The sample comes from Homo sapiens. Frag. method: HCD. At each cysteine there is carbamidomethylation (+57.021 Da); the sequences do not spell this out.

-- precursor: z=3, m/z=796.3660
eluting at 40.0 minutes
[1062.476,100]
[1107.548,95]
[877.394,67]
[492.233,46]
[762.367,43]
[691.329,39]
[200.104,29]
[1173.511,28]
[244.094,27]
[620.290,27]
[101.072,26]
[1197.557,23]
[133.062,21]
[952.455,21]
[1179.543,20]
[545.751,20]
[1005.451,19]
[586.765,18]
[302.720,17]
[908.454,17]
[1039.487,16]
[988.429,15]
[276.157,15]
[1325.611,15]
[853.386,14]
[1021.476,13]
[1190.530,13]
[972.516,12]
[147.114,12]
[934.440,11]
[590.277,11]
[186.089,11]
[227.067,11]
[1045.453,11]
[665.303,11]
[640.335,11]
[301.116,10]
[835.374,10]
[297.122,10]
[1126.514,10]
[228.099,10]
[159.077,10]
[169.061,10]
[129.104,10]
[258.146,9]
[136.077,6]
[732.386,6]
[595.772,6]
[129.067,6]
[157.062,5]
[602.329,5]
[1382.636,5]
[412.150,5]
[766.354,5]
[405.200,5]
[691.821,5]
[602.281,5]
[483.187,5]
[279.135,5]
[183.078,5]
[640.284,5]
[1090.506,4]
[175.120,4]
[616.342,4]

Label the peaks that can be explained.
147.114 y1 +K | 276.157 y2 +E | 405.200 y3 +E | 492.233 y4 +S | 620.290 y5 +Q | 691.329 y6 +A | 762.367 y7 +A | 877.394 y8 +D | 1005.451 y9 +Q | 1062.476 y10 +G | 1190.530 y11 +Q | 595.772 y11^2+ | 244.094 b2 +DQ | 301.116 b3 +G | 665.303 b6 +NLH | 766.354 b7 +T | 853.386 b8 +S | 952.455 b9 +V | 1039.487 b10 +S | 1126.514 b11 +S | 1197.557 b12 +A | 1325.611 b13 +Q | 1382.636 b14 +G | 691.821 b14^2+ | 129.104 y1-H2O | 258.146 y2-H2O | 602.281 y5-H2O | 988.429 y9-NH3 | 1045.453 y10-NH3 | 1173.511 y11-NH3 | 586.765 y11-H2O^2+ | 227.067 b2-NH3 | 835.374 b8-H2O | 934.440 b9-H2O | 1021.476 b10-H2O | 1179.543 b12-H2O | 590.277 b12-H2O^2+ | 159.077 int(SA) | 186.089 int(QG) | 200.104 int(AQ) | 101.072 Imm-Q

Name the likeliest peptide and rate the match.
1) DQGNLHTSVSSAQGQDAAQSEEK (99%)